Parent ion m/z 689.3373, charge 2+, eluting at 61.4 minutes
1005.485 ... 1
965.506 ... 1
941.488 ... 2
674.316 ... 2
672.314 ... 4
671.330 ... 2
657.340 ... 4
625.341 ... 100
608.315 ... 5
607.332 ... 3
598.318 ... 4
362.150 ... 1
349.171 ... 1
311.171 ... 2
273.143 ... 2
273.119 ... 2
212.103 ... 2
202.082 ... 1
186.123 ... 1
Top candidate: TRPELAM(+15.99)VDSDK
Match confidence: 60%
Other contenders: n/a
Assignments: 349.17 [y3], 657.34 [parent-64^2], 965.51 [b9-64]

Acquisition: The sample was taken from Chlorobaculum tepidum TLS. Experimental condition: material: whole cell lysate; time: 40 hours post incubation. The digest was prepared with trypsin. Precursor fragmentation: HCD.